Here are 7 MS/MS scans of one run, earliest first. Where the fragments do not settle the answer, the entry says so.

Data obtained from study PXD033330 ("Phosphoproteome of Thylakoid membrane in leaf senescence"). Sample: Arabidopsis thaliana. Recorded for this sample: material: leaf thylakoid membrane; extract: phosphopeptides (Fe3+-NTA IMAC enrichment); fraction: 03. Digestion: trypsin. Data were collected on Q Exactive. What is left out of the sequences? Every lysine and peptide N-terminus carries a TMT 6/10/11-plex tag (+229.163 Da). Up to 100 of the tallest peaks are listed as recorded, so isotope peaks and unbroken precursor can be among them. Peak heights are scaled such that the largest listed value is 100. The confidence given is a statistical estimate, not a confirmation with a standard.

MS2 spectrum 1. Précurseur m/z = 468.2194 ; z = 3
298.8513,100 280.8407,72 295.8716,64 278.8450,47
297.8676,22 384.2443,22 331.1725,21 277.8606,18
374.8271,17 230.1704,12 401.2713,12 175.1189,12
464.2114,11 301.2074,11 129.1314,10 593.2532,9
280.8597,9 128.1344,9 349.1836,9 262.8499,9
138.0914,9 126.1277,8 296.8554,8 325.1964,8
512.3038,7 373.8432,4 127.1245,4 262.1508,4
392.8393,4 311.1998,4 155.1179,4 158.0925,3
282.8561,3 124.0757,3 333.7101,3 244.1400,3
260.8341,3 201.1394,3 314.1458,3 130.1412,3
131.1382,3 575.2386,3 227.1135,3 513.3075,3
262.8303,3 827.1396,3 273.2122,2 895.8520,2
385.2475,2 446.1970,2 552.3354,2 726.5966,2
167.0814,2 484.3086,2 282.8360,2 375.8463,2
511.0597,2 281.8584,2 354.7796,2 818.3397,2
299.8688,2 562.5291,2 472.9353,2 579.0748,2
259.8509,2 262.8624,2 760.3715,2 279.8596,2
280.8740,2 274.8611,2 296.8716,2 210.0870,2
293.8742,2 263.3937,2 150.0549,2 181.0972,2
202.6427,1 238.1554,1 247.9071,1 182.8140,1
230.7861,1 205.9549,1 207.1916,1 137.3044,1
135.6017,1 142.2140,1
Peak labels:
126.1277	tag reporter
127.1245	tag reporter
128.1344	tag reporter
129.1314	tag reporter
130.1412	tag reporter
131.1382	tag reporter
158.0925	y1-NH3
175.1189	y1
230.1704	cleaved tag
244.1400	y2-H2O
262.1508	y2
273.2122	a1
301.2074	b1
331.1725	y3-H2O
349.1836	y3
384.2443	b2-H3PO4
385.2475	b2-H3PO4 isotope
446.1970	y4-H2O
464.2114	y4
512.3038	b3-H3PO4
513.3075	b3-H3PO4 isotope
575.2386	y5-H2O
593.2532	y5
Peptide: AT(ph)QTVEDSSR
Chance of being right: 65%
Close rivals: ATQT(ph)VEDSSR - 30%
The doubt is over which residue is modified.
Observed mass: 1401.636 Da

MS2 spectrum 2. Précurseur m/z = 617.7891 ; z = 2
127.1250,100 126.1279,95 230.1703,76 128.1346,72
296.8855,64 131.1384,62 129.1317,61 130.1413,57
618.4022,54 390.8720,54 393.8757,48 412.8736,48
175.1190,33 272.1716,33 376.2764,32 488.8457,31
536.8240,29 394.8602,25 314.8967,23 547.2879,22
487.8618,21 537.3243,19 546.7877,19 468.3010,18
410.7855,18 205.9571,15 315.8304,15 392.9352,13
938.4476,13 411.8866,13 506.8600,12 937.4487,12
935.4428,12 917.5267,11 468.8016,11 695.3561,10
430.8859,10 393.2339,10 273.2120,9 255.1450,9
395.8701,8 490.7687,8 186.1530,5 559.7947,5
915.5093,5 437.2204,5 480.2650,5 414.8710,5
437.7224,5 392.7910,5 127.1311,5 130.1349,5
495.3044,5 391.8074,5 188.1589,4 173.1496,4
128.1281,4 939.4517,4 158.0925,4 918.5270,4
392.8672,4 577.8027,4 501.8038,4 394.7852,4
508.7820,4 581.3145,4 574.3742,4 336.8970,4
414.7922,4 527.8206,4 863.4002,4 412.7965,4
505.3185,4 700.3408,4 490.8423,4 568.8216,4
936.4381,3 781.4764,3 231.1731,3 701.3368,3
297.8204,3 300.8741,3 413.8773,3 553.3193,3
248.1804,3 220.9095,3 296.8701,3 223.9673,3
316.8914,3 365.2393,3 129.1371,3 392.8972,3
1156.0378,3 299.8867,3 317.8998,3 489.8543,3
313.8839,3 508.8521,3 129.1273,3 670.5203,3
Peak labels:
126.1279	tag reporter
127.1250	tag reporter
127.1311	tag reporter
128.1281	tag reporter
128.1346	tag reporter
129.1273	tag reporter
129.1317	tag reporter
129.1371	tag reporter
130.1349	tag reporter
130.1413	tag reporter
131.1384	tag reporter
158.0925	y1-NH3
175.1190	y1
230.1703	cleaved tag
231.1731	cleaved tag isotope
255.1450	y2-NH3
272.1716	y2
365.2393	a1
393.2339	b1
480.2650	b2
553.3193	a3
581.3145	b3
695.3561	b4
Peptide: YSTNTS(ph)PR
Chance of being right: 85%
Close rivals: YSTNT(ph)SPR - 5%
The doubt is over which residue is modified.
Modifications: phosphorylation on S6; Precursor error: +3.5 ppm; Observed mass: 1233.564 Da; Order not shown by the fragments: T5-S6

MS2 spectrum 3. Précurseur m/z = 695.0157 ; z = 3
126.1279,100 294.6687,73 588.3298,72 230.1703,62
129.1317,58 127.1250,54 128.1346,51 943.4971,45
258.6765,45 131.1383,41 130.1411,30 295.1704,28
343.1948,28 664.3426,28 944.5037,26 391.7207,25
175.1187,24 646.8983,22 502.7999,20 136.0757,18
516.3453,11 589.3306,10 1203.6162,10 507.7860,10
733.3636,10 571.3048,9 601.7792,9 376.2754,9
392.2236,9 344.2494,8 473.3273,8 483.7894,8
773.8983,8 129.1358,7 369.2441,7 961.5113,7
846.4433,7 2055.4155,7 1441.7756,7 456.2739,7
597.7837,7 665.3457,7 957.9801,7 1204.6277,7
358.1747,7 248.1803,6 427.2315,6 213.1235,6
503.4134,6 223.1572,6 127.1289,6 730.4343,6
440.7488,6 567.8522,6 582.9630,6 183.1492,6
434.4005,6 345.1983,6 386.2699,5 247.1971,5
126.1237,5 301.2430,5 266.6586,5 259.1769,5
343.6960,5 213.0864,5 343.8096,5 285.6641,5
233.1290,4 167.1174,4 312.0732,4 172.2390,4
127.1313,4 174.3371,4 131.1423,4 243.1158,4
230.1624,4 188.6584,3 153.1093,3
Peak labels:
126.1237	tag reporter
126.1279	tag reporter
127.1250	tag reporter
127.1289	tag reporter
127.1313	tag reporter
128.1346	tag reporter
129.1317	tag reporter
129.1358	tag reporter
130.1411	tag reporter
131.1383	tag reporter
131.1423	tag reporter
136.0757	imm. Y
175.1187	y1
213.0864	internal DP
230.1703	cleaved tag
285.6641	b3-H2O 2+
294.6687	b3 2+
295.1704	b3 2+ isotope
343.1948	b4 2+
343.6960	b4 2+ isotope
358.1747	internal PPY
386.2699	b1
391.7207	b5 2+
392.2236	b5 2+ isotope
456.2739	b2-NH3
571.3048	b3-NH3
588.3298	b3
589.3306	b3 isotope
664.3426	y5
665.3457	y5 isotope
733.3636	y6-H3PO4
846.4433	y7-H3PO4
943.4971	y8-H3PO4
944.5037	y8-H3PO4 isotope
1203.6162	y10-H3PO4
1204.6277	y10-H3PO4 isotope
Peptide: RSDPPPYPIS(ph)PTYQR
Chance of being right: 99%
Close rivals: n/a
Modifications: phosphorylation on S10; Precursor error: +5.5 ppm; Observed mass: 2082.025 Da; Order not shown by the fragments: S2-D3, P6-S10, P11-Q14

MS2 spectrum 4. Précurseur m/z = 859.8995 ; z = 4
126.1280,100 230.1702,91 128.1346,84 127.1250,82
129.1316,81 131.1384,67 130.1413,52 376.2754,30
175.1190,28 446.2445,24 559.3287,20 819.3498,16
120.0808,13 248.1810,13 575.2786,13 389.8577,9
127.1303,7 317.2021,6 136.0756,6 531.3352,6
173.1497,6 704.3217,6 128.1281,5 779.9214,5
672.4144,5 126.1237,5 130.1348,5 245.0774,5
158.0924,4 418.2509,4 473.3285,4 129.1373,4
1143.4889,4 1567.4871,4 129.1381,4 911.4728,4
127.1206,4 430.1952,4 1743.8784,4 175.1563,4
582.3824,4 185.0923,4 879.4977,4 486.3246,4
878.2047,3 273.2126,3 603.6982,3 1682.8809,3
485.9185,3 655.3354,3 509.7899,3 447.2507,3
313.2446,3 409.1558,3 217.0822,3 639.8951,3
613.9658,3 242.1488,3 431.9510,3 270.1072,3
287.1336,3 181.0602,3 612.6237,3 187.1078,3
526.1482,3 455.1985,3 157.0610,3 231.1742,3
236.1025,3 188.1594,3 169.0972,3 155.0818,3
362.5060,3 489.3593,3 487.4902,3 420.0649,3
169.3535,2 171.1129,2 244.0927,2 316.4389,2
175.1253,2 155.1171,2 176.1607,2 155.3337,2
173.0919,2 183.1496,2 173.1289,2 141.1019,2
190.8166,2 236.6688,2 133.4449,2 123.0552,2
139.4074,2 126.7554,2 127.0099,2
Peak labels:
120.0808	imm. F
126.1237	tag reporter
126.1280	tag reporter
127.1206	tag reporter
127.1250	tag reporter
127.1303	tag reporter
128.1281	tag reporter
128.1346	tag reporter
129.1316	tag reporter
129.1373	tag reporter
129.1381	tag reporter
130.1348	tag reporter
130.1413	tag reporter
131.1384	tag reporter
158.0924	y1-NH3
175.1190	y1
230.1702	cleaved tag
231.1742	cleaved tag isotope
287.1336	y2-NH3
317.2021	b1
418.2509	a2
446.2445	b2
447.2507	b2 isotope
531.3352	a3
559.3287	b3
575.2786	y5
672.4144	b4
704.3217	y6
779.9214	b10 2+
819.3498	y7
Peptide: SEIIGNQDKDFDSISS(ph)EDVDEAEAER
Chance of being right: 35%
Close rivals: SEIIGNQDKDFDSIS(ph)SEDVDEAEAER - 30%; SEIIGNQDKDFDS(ph)ISSEDVDEAEAER - 25%
The doubt is over which residue is modified.
Observed mass: 3435.569 Da

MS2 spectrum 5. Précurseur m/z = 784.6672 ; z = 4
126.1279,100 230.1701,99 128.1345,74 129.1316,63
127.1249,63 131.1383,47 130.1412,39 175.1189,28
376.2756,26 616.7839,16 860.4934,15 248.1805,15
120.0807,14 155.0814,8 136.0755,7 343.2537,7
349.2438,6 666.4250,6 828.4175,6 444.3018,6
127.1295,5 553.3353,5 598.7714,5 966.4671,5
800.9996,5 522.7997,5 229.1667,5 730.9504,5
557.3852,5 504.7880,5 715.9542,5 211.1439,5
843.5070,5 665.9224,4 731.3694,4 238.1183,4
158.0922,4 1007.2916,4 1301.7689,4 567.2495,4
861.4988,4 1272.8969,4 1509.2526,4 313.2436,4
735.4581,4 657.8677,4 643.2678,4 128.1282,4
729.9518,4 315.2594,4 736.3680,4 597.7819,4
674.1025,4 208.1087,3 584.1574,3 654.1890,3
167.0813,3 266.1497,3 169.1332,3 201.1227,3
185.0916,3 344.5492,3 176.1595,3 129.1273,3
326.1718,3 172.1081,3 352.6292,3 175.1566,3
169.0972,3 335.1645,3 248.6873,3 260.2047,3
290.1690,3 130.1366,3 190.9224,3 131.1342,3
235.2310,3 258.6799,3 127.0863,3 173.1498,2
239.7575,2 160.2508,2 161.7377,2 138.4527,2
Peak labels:
126.1279	tag reporter
127.1249	tag reporter
127.1295	tag reporter
128.1282	tag reporter
128.1345	tag reporter
129.1273	tag reporter
129.1316	tag reporter
130.1366	tag reporter
130.1412	tag reporter
131.1342	tag reporter
131.1383	tag reporter
158.0922	y1-NH3
175.1189	y1
230.1701	cleaved tag
315.2594	a1
343.2537	b1
444.3018	b2
557.3852	b3
665.9224	b8 2+
666.4250	b8 2+ isotope
729.9518	b9 2+
731.3694	y6
828.4175	y7
860.4934	b6
861.4988	b6 isotope
Peptide: LTLTSDLKQPASVPGSSS(ph)PVENVDR
Chance of being right: 55%
Close rivals: LTLTSDLKQPASVPGSS(ph)SPVENVDR - 15%; LTLTSDLKQPASVPGS(ph)SSPVENVDR - 15%; LTLTSDLKQPAS(ph)VPGSSSPVENVDR - 5%
The doubt is over which residue is modified.
Observed mass: 3134.640 Da

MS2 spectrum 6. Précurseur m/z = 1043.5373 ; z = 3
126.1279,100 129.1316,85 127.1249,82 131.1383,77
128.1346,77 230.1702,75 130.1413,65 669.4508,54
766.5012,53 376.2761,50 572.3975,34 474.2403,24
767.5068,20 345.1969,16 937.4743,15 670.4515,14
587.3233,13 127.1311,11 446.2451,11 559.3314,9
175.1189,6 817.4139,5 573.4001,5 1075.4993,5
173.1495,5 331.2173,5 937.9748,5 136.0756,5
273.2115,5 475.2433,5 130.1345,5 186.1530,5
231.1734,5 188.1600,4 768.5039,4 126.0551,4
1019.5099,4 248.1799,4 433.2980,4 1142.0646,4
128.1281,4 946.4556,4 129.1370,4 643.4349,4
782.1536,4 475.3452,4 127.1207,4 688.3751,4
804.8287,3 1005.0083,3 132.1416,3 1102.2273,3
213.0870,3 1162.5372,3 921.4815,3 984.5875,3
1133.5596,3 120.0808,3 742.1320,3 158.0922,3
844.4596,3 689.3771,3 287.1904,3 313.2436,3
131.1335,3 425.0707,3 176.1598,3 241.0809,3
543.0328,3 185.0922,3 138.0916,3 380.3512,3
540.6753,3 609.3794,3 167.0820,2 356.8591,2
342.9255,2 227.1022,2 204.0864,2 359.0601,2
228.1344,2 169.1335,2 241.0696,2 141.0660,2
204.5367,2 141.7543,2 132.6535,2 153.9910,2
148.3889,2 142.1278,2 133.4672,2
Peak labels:
126.1279	tag reporter
127.1207	tag reporter
127.1249	tag reporter
127.1311	tag reporter
128.1281	tag reporter
128.1346	tag reporter
129.1316	tag reporter
129.1370	tag reporter
130.1345	tag reporter
130.1413	tag reporter
131.1335	tag reporter
131.1383	tag reporter
132.1416	tag reporter isotope
136.0756	imm. Y
185.0922	internal DP-CO
213.0870	internal DP
230.1702	cleaved tag
231.1734	cleaved tag isotope
345.1969	b1
376.2761	y1
446.2451	a2
474.2403	b2
475.2433	b2 isotope
475.3452	y2
559.3314	a3
572.3975	y3
573.4001	y3 isotope
587.3233	b3
669.4508	y4
670.4515	y4 isotope
688.3751	b4
689.3771	b4 isotope
766.5012	y5
767.5068	y5 isotope
768.5039	y5 2nd isotope
817.4139	b5
937.4743	b13-H3PO4 2+
937.9748	b13-H3PO4 2+ isotope
946.4556	b6
1075.4993	b7
1162.5372	b8
Peptide: DELTEEESLS(ph)GKDYLDPPPVK
Chance of being right: 70%
Close rivals: DELTEEESLSGKDY(ph)LDPPPVK - 15%; DELTEEES(ph)LSGKDYLDPPPVK - 10%
The doubt is over which residue is modified.
Observed mass: 3127.590 Da

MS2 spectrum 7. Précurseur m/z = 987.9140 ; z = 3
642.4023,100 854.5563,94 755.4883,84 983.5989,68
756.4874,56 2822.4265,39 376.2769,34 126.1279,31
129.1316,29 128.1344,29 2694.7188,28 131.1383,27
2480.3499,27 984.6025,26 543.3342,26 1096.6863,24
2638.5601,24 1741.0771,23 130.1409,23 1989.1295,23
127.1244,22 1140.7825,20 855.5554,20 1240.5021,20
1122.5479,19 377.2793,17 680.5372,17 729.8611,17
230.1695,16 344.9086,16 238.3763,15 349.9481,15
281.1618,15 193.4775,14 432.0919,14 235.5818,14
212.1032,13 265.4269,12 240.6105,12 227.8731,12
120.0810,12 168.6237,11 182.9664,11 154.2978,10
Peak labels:
120.0810	imm. F
126.1279	tag reporter
127.1244	tag reporter
128.1344	tag reporter
129.1316	tag reporter
130.1409	tag reporter
131.1383	tag reporter
230.1695	cleaved tag
376.2769	y1
377.2793	y1 isotope
543.3342	b3
642.4023	b4
755.4883	b5
756.4874	b5 isotope
854.5563	b6
855.5554	b6 isotope
983.5989	b7
984.6025	b7 isotope
1096.6863	b8
Peptide: AIEVLVELASLQTSFLTLDEAIK
Chance of being right: 90%
Close rivals: n/a
Modifications: only the fixed ones; Precursor error: +3.7 ppm; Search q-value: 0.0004; Observed mass: 2960.720 Da; Order not shown by the fragments: A1-E3, A9-I22